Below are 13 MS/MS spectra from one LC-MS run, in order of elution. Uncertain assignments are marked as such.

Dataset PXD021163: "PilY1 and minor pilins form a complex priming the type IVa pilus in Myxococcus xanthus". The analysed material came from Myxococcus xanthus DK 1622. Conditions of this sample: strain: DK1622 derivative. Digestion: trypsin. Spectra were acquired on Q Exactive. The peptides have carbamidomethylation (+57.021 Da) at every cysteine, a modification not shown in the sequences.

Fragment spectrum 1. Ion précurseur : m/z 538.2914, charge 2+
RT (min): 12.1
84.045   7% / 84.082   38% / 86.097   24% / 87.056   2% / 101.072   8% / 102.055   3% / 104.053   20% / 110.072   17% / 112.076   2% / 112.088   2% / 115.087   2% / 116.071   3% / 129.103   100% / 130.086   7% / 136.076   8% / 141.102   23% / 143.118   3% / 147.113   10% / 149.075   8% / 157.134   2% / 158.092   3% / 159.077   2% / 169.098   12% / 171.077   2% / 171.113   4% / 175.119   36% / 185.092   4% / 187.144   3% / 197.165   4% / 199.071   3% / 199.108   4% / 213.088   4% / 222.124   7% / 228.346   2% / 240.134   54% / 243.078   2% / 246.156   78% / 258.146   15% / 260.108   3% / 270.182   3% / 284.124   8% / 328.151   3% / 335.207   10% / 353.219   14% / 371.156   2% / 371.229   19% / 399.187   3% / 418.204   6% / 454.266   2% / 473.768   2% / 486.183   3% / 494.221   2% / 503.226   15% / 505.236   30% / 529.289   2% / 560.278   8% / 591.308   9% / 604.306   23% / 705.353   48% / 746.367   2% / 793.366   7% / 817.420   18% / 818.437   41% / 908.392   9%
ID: EKLTVSGDAR, probability 99%
Formula: C44H78N14O17 | Precursor mass error: +1.2 ppm | Matched intensity: 54% | Cleavages seen: 8 of 9
Fragment ions: imm. E-H2O (84.045), imm. K-NH3 (84.082), imm. L/I (86.097), a1+ (102.055), imm. R-NH3 (112.088), y1-NH3+ (158.092), y1+ (175.119), b2-H2O+ (240.134), y2+ (246.156), b2+ (258.146), b3-H2O+ (353.219), b3+ (371.229), y4+ (418.204), b4-H2O+ (454.266), y9++ (473.768), y5+ (505.236), prec-H2O++ (529.289), y6+ (604.306), y7+ (705.353), y8+ (818.437)

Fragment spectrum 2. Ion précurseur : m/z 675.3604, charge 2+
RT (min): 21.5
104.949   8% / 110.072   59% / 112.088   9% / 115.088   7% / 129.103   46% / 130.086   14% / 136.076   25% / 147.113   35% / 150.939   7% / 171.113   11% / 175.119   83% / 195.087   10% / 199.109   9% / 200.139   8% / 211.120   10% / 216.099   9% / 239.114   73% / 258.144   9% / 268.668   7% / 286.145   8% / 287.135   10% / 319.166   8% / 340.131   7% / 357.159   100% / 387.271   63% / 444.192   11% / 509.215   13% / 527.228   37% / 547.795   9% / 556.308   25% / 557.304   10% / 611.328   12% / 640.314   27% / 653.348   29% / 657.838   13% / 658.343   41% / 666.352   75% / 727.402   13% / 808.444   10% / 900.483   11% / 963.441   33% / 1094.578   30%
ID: HTPMRPGADVLR, probability 90%
Formula: C57H96N20O16S | Precursor mass error: +2.1 ppm | Matched intensity: 49% | Cleavages seen: 4 of 11
Fragment ions: imm. H (110.072), imm. R-NH3 (112.088), internal TP-CO (171.113), y1+ (175.119), internal TP (199.109), a2+ (211.120), b2+ (239.114), y3+ (387.271), y10-NH3++ (547.795), y10++ (556.308), prec-H2O++ (666.352), y7+ (727.402), b9+ (963.441), y10-NH3+ (1094.578)

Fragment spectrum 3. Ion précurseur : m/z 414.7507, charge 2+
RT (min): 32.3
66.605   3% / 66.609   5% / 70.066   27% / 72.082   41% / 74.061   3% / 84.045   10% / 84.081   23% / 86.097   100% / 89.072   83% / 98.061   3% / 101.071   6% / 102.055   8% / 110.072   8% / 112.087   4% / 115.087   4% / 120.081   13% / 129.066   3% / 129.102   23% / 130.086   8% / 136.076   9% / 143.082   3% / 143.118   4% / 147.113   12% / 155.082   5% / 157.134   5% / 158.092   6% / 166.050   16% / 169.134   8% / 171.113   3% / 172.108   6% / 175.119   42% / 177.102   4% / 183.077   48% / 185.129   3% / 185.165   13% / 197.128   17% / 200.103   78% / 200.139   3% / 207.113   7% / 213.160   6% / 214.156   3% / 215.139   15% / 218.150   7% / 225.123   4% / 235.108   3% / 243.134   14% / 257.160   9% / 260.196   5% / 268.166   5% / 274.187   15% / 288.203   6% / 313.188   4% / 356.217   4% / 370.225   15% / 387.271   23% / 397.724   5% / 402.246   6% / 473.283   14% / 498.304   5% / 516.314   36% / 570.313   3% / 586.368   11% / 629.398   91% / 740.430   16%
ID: AQLEIVR, probability 99%
Formula: C36H65N11O11 | Precursor mass error: +0.4 ppm | Matched intensity: 62% | Cleavages seen: 5 of 6
Fragment ions: imm. V (72.082), imm. E-H2O (84.045), imm. L/I (86.097), imm. Q (101.071), imm. E (102.055), imm. R-NH3 (112.087), y1-NH3+ (158.092), a2+ (172.108), y1+ (175.119), b2-NH3+ (183.077), internal IV-CO (185.165), b2+ (200.103), internal IV (213.160), internal LE-CO (215.139), internal LE-H2O (225.123), internal LE (243.134), y2-NH3+ (257.160), y2+ (274.187), b3+ (313.188), internal LEI (356.217), y6-H2O++ (370.225), y3+ (387.271), y4-H2O+ (498.304), y4+ (516.314), y5+ (629.398), y6-NH3+ (740.430)

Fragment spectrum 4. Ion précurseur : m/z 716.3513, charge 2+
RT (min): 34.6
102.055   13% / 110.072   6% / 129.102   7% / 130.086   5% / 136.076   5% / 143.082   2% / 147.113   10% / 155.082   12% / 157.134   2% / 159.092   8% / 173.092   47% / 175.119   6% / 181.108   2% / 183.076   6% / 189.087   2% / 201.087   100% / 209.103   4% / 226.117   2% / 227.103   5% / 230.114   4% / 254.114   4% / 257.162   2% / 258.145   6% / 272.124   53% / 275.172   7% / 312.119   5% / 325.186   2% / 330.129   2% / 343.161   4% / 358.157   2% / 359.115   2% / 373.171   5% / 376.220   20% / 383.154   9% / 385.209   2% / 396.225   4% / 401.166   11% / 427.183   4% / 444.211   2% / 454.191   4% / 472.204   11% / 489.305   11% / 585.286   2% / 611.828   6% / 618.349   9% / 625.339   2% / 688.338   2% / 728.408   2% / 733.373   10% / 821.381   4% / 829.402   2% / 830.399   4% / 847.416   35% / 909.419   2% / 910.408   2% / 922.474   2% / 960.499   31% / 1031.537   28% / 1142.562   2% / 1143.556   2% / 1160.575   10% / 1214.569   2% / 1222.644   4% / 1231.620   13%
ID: AEAEALNDELTQK, probability 99%
Formula: C59H98N16O25 | Precursor mass error: -0.6 ppm | Matched intensity: 83% | Cleavages seen: 11 of 12
Fragment ions: imm. E (102.055), y1-H2O+ (129.102), y1-NH3+ (130.086), y1+ (147.113), a2+ (173.092), b2-H2O+ (183.076), b2+ (201.087), internal TQ (230.114), b3-H2O+ (254.114), y2-H2O+ (257.162), y2-NH3+ (258.145), b3+ (272.124), y2+ (275.172), internal EAE-H2O (312.119), internal EAE (330.129), internal LND (343.161), a4+ (373.171), y3+ (376.220), b4-H2O+ (383.154), internal AEAL (385.209), b4+ (401.166), a5+ (444.211), b5-H2O+ (454.191), b5+ (472.204), y4+ (489.305), b6+ (585.286), y5+ (618.349), y6+ (733.373), y7-H2O+ (829.402), y7+ (847.416), y8+ (960.499), y9+ (1031.537), y10-H2O+ (1142.562), y10-NH3+ (1143.556), y10+ (1160.575), y11+ (1231.620)

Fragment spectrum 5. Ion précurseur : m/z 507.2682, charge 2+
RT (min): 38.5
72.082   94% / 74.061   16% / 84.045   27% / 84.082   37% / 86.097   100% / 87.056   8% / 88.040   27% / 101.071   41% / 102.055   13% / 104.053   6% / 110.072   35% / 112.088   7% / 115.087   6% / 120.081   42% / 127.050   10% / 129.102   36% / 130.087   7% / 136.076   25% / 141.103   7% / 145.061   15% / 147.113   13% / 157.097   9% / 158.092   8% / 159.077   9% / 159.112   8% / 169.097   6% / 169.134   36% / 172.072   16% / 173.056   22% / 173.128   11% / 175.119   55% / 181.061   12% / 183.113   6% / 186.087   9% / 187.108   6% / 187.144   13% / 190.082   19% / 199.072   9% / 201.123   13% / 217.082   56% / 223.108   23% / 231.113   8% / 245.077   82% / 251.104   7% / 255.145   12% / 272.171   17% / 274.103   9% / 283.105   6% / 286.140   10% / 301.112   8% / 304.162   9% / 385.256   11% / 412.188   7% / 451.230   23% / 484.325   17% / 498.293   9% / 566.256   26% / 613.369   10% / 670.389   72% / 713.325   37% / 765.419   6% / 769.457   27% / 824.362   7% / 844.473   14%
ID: DEVGEVLPR, probability 99%
Formula: C43H72N12O16 | Precursor mass error: +2.9 ppm | Matched intensity: 51% | Cleavages seen: 7 of 8
Fragment ions: imm. V (72.082), imm. E-H2O (84.045), imm. L/I (86.097), a1+ (88.040), imm. E (102.055), imm. R-NH3 (112.088), internal VG-CO (129.102), internal VG (157.097), y1-NH3+ (158.092), y1+ (175.119), a2+ (217.082), b2+ (245.077), y2-NH3+ (255.145), y2+ (272.171), internal EVG (286.140), y3+ (385.256), y4+ (484.325), y5+ (613.369), y6+ (670.389), y7+ (769.457)

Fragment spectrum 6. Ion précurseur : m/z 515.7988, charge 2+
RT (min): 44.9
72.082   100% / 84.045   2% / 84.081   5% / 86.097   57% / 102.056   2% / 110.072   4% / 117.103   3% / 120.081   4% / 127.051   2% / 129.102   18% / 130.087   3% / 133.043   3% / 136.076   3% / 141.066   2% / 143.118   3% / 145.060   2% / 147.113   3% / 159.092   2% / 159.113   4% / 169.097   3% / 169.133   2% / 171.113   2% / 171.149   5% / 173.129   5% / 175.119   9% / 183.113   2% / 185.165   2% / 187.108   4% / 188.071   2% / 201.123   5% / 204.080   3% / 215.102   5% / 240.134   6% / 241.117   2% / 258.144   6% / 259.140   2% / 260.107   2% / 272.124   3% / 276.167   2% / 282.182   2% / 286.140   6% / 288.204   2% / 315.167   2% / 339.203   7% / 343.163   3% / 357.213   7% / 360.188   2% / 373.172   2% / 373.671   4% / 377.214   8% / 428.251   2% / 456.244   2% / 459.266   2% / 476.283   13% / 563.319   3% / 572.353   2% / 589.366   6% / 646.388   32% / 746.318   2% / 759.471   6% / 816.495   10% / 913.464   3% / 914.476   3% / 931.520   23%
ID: VDVAAMLRR, probability 35%; alternatively SGLVIEGSLR, probability 5%
Fragment ions for the first candidate: imm. V (72.082), imm. L/I (86.097), internal VA-CO (143.118), internal VA (171.113), y1+ (175.119), a2+ (187.108), b2+ (215.102), internal DVA (286.140), a5+ (428.251), b5+ (456.244), y5+ (646.388), y7+ (816.495), y8-NH3+ (914.476), y8+ (931.520)

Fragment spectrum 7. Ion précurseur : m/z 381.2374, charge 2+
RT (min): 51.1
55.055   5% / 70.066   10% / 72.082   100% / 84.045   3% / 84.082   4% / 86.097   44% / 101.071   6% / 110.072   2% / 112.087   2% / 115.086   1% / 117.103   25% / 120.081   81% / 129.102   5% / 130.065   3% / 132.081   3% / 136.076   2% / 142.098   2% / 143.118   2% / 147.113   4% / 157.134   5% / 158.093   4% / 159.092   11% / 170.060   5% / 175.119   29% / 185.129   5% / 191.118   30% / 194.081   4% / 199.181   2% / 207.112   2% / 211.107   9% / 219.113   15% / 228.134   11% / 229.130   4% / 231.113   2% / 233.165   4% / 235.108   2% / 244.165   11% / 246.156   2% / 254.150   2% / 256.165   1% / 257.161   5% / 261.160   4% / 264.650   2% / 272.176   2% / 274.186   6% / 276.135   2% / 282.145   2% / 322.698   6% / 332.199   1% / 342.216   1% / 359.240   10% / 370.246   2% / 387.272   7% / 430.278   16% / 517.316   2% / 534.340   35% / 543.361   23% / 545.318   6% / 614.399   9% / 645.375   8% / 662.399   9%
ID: FALAIAR, probability 99%
Formula: C36H60N10O8 | Precursor mass error: +0.9 ppm | Matched intensity: 46% | Cleavages seen: 6 of 6
Fragment ions: imm. L/I (86.097), imm. R-NH3 (112.087), imm. F (120.081), internal AL-CO (157.134), y1-NH3+ (158.093), y1+ (175.119), internal AL (185.129), a2+ (191.118), b2+ (219.113), y2-NH3+ (229.130), y2+ (246.156), internal ALA (256.165), b3+ (332.199), y3-NH3+ (342.216), y3+ (359.240), y4+ (430.278), y5+ (543.361), y6+ (614.399)

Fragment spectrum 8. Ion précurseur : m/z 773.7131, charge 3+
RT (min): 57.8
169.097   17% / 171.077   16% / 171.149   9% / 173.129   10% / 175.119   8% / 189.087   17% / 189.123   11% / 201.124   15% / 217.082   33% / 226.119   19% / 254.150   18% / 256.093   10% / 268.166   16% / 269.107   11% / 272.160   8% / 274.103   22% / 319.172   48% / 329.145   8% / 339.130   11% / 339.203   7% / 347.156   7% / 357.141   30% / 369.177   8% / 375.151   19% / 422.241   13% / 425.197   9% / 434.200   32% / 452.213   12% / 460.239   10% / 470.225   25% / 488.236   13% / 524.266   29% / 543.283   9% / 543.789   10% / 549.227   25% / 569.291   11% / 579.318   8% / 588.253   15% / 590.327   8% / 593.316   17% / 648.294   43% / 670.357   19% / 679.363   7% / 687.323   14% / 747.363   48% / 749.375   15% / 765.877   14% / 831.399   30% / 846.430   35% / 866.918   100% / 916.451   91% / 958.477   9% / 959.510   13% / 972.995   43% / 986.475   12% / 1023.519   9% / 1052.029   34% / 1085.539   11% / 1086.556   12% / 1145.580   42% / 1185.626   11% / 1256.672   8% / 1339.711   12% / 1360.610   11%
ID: TDGTLVAMNRNGEIVVVDDSGR isolated at M+1, probability 90%
Formula: C94H160N30O36S | Matched intensity: 41% | Cleavages seen: 13 of 21
Fragment ions: y1+ (175.119), a2+ (189.087), b2+ (217.082), internal GTL-H2O (254.150), b3-H2O+ (256.093), internal GTL (272.160), b3+ (274.103), y3+ (319.172), a4+ (347.156), b4-H2O+ (357.141), b4+ (375.151), y4+ (434.200), a5+ (460.239), b5-H2O+ (470.225), b5+ (488.236), y5+ (549.227), b6-H2O+ (569.291), y6+ (648.294), y7+ (747.363), y8+ (846.430), y9+ (959.510), y11+ (1145.580)

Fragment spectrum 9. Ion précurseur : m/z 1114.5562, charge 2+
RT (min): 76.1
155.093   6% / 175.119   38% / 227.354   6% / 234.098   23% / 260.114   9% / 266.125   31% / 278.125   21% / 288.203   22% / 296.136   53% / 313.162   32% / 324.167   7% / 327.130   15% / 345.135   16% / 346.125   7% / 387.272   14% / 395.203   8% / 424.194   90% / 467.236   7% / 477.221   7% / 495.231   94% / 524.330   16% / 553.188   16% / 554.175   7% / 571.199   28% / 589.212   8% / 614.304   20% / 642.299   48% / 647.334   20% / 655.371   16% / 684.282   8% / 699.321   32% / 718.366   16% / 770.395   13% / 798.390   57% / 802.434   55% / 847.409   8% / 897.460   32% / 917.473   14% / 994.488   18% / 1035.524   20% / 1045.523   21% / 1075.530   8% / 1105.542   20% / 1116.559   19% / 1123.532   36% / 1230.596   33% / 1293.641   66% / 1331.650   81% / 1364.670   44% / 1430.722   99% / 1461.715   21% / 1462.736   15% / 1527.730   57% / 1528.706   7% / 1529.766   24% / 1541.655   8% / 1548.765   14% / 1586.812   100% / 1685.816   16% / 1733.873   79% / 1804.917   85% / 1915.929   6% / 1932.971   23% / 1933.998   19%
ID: GTHQAFGVVTNAQDFMHVLR, probability 99%
Formula: C98H150N30O28S | Precursor mass error: +1.0 ppm | Matched intensity: 71% | Cleavages seen: 18 of 19
Fragment ions: y1+ (175.119), internal HQ (266.125), b3-H2O+ (278.125), y2+ (288.203), b3+ (296.136), y3+ (387.272), b4+ (424.194), a5+ (467.236), b5-H2O+ (477.221), b5+ (495.231), y4+ (524.330), a6+ (614.304), b6+ (642.299), y5+ (655.371), b7+ (699.321), a8+ (770.395), b8+ (798.390), y6+ (802.434), b9+ (897.460), y7+ (917.473), y18++ (1035.524), y8+ (1045.523), prec-H2O++ (1105.542), y9+ (1116.559), y10+ (1230.596), b13-H2O+ (1293.641), y11+ (1331.650), y12+ (1430.722), y14+ (1586.812), y15+ (1733.873), y16+ (1804.917), y17+ (1932.971)
Probably co-isolated: ENTEDIYAGIEFEAGTAAAEK (2+), giving b5+ (589.212), y7+ (647.334), y10+ (994.488), y11+ (1123.532), y14+ (1364.670), y15+ (1527.730)

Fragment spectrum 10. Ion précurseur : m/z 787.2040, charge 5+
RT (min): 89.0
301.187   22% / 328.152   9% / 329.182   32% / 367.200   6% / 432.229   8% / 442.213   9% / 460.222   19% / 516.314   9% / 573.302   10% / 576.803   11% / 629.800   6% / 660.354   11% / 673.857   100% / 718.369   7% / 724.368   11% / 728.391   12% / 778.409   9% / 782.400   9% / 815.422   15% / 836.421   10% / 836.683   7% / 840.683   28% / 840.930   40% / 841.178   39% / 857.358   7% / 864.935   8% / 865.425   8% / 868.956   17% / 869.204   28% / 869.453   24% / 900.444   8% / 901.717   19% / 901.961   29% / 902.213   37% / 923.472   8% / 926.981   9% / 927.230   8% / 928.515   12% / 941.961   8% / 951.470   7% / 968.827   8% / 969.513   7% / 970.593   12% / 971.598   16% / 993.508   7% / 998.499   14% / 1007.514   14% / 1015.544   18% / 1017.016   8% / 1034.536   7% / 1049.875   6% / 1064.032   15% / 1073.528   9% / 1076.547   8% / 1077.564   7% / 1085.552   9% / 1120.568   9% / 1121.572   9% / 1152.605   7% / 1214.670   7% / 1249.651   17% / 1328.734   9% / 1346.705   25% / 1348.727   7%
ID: TGAVMIGGVLEHIQEAGVHSGDAAATLPPHSLSPDLVER, probability 90%
Formula: C170H275N49O56S | Precursor mass error: -1.6 ppm | Matched intensity: 41% | Cleavages seen: 14 of 38
Fragment ions: a4+ (301.187), b4+ (329.182), a5+ (432.229), b5-H2O+ (442.213), b5+ (460.222), y4+ (516.314), b6+ (573.302), y10++ (576.803), y12++ (673.857), y6+ (728.391), y7+ (815.422), y8+ (928.515), y28+++ (968.827), y9-NH3+ (998.499), y9+ (1015.544), y20++ (1017.016), y21-H2O++ (1076.547), y21++ (1085.552), y33+++ (1120.568), y10+ (1152.605), y11+ (1249.651), y12+ (1346.705)

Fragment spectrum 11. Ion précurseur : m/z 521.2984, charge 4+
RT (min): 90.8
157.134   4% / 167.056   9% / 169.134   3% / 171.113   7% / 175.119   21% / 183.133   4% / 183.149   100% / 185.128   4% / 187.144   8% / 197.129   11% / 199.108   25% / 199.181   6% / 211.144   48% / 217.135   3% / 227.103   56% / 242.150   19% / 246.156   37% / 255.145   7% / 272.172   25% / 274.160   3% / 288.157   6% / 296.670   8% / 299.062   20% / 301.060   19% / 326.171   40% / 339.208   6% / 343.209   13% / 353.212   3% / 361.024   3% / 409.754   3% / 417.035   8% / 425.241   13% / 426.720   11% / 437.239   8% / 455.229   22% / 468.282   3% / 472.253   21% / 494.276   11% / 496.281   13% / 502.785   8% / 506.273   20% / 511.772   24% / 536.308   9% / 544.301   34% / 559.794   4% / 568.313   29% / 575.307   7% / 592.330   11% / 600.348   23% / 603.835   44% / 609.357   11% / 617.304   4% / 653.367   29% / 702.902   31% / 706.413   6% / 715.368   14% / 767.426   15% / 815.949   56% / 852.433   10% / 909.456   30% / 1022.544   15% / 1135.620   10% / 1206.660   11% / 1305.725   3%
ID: GALPLPEVVALLGHDKPEAR, probability 99%
Formula: C94H156N26O27 | Precursor mass error: +0.6 ppm | Matched intensity: 78% | Cleavages seen: 16 of 19
Fragment ions: internal AL-CO (157.134), internal VA (171.113), y1+ (175.119), internal LP-CO (183.149), internal AL (185.128), internal PE-CO (199.108), internal LP (211.144), internal PE (227.103), b3+ (242.150), y2+ (246.156), internal PEV (326.171), b4+ (339.208), internal PEVV (425.241), y7++ (426.720), internal PLPE (437.239), y8++ (455.229), y4+ (472.253), internal PEVVA (496.281), y9++ (511.772), internal PLPEV (536.308), y15+++ (544.301), y10-NH3++ (559.794), y10++ (568.313), y5+ (600.348), y11++ (603.835), internal PEVVAL (609.357), y12++ (653.367), y13++ (702.902), y6+ (715.368), y14++ (767.426), y15++ (815.949), y7+ (852.433), y8+ (909.456), y9+ (1022.544), y10+ (1135.620), y11+ (1206.660), y12+ (1305.725)

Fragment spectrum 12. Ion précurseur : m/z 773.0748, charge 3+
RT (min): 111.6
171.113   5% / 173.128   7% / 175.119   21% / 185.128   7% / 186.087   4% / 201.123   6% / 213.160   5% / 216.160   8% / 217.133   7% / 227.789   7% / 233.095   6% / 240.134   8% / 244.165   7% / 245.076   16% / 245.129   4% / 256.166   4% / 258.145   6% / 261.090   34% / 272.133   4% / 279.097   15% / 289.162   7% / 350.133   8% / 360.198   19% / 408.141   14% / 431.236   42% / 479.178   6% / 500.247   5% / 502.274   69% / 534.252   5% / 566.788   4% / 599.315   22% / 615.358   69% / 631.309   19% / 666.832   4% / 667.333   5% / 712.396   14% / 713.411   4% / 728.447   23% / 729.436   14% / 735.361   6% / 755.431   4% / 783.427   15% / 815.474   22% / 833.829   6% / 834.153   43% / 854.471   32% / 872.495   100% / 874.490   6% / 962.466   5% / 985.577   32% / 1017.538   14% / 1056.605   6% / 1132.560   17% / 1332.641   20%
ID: KDGQAVLAAYDEALGSLLAAANR, probability 99%
Formula: C100H165N29O34 | Precursor mass error: -2.1 ppm | Matched intensity: 80% | Cleavages seen: 18 of 22
Fragment ions: internal AV (171.113), internal SL-CO (173.128), y1+ (175.119), internal LA (185.128), internal GQ (186.087), internal SL (201.123), internal VL (213.160), internal LGS-H2O (240.134), internal DE (245.076), internal LAA (256.166), internal LGS (258.145), y2-NH3+ (272.133), internal YD (279.097), y2+ (289.162), internal AYD (350.133), y3+ (360.198), internal YDE (408.141), y4+ (431.236), internal AYDE (479.178), b5+ (500.247), y5+ (502.274), b11++ (566.788), b6+ (599.315), y6+ (615.358), b12++ (631.309), b13++ (666.832), b13++ M+1 (667.333), b7+ (712.396), y7+ (728.447), b8+ (783.427), y8+ (815.474), b9+ (854.471), y9+ (872.495), y10+ (985.577), b10+ (1017.538), y11+ (1056.605), b11+ (1132.560), b13+ (1332.641)

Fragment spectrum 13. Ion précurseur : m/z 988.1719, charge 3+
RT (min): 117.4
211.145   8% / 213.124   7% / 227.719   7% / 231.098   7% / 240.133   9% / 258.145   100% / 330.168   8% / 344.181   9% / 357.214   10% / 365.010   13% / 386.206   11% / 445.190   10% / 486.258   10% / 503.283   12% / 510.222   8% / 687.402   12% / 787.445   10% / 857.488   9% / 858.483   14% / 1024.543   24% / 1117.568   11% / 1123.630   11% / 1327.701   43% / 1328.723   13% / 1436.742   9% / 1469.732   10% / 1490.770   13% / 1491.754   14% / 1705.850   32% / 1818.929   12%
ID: TGVVETDVTELLSQYGFVEAHALVEQK, probability 90%
Formula: C132H208N32O45 | Precursor mass error: -1.1 ppm | Matched intensity: 69% | Cleavages seen: 10 of 26
Fragment ions: internal ET (231.098), b3-H2O+ (240.133), b3+ (258.145), internal VET (330.168), internal TEL (344.181), b4+ (357.214), y3-H2O+ (386.206), internal VETD (445.190), b5+ (486.258), y4+ (503.283), y6+ (687.402), y9+ (1024.543), y12+ (1327.701), y13+ (1490.770), y15+ (1705.850), y16+ (1818.929)